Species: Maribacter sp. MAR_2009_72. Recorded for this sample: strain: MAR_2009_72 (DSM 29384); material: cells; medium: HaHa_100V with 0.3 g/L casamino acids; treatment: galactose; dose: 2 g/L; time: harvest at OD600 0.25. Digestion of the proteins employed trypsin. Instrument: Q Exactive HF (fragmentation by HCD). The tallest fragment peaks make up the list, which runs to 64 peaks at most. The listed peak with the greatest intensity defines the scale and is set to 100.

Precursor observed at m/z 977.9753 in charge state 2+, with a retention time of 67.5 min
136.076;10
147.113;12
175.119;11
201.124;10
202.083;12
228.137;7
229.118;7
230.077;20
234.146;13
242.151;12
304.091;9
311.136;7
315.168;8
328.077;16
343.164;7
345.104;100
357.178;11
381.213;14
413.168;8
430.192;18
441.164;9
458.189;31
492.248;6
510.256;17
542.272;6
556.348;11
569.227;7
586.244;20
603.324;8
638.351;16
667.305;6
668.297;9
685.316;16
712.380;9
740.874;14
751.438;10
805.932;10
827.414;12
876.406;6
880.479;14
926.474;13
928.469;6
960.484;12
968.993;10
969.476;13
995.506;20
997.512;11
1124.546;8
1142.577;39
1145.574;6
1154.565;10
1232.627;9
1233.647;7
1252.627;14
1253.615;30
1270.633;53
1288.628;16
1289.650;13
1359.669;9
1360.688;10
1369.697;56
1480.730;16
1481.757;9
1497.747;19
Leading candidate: DNDLQVQFDELKEFSK - 0.99
Formula: C86H131N21O31
Monoisotopic mass: 1953.9320 Da
Precursor mass error: +2.1 ppm
Matched intensity: 71%
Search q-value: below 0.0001
Peaks accounted for:
345.104 b3
1369.697 y11
1270.633 y10
1142.577 y9
458.189 b4
1253.615 y10-NH3
995.506 y8
586.244 b5
230.077 b2
1497.747 y12
430.192 a4
510.256 y4
1480.730 y12-NH3
638.351 y5
328.077 b3-NH3
685.316 b6
1252.627 y10-H2O
880.479 y7
381.213 y3
740.874 y12-NH3++
234.146 y2
147.113 y1
242.151 int LQ
202.083 a2
357.178 int DLQ
201.124 int DL-CO
751.438 y6
805.932 y13++
441.164 b4-NH3
343.164 int NDL
569.227 b5-NH3
228.137 int QV
229.118 int DL
667.305 b6-H2O
492.248 y4-H2O